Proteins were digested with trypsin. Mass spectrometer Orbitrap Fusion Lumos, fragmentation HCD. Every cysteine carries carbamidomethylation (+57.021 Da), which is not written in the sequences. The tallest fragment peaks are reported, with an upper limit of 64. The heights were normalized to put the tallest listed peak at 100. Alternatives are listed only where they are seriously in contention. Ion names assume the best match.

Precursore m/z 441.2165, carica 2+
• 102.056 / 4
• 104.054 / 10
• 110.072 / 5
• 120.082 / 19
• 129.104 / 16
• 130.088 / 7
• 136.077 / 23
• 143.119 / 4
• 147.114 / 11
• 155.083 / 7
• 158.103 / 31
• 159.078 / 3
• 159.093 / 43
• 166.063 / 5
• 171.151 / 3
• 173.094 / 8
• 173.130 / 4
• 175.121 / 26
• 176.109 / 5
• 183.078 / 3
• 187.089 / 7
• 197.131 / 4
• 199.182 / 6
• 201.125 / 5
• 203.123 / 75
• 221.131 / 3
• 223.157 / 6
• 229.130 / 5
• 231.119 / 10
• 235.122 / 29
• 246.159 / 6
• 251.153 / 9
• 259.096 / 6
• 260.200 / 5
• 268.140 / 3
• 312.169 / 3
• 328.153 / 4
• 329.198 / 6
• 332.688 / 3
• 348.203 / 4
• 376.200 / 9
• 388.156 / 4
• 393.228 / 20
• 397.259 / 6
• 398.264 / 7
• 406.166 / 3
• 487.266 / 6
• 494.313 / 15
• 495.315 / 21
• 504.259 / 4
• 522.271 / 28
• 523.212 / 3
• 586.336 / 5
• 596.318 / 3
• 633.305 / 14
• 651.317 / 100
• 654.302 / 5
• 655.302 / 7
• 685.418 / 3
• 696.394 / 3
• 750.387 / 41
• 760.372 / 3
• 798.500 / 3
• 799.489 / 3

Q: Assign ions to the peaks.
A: y5 (651.317), a2 (203.123), y6 (750.387), y4 (522.271), y1 (175.121), y3 (393.228), imm. F (120.082), y5-H2O (633.305), b2 (231.119), imm. M (104.054), y3-NH3 (376.200), internal EE (259.096), y2 (246.159), y2-NH3 (229.130), internal EEF-H2O (388.156), y4-H2O (504.259), imm. E (102.056), internal EEF (406.166)

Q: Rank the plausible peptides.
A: MVEEFAR
Certainty: 0.99

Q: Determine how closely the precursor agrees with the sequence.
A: The theoretical m/z is 441.2129, which gives an error of +8.1 ppm.